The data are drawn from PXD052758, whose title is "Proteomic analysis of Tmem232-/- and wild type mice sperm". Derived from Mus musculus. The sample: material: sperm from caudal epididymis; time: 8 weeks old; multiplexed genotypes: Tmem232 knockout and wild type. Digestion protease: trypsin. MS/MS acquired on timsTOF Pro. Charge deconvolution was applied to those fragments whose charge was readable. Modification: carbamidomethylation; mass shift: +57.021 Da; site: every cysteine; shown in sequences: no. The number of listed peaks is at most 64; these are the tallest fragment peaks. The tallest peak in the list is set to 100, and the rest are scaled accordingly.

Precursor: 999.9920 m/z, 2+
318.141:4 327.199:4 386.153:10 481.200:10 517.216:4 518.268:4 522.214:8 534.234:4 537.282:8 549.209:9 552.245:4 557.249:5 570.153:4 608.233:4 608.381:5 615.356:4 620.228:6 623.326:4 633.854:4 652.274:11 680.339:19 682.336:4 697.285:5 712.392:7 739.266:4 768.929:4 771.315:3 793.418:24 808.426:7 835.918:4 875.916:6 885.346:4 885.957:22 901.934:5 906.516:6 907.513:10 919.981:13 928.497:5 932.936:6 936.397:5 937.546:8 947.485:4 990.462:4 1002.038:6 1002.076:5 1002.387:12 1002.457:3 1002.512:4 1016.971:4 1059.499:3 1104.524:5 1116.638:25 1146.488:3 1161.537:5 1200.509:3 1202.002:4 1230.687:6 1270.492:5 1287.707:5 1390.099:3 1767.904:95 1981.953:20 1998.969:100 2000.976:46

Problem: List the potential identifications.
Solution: CAPGYYGNPLLIGSTCKK (secure, 99%)

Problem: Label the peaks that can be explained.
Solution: 623.326 -> y5 | 680.339 -> y6 | 793.418 -> y7 | 906.516 -> y8 | 1116.638 -> y10 | 1230.687 -> y11 | 1287.707 -> y12 | 835.918 -> y15^2 | 1767.904 -> y16 | 919.981 -> y17^2 | 386.153 -> b4 | 549.209 -> b5 | 518.268 -> y4-H2O | 1998.969 -> p | 652.274 -> int PGYYGN

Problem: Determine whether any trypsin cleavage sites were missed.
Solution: 1, C-terminal to K17.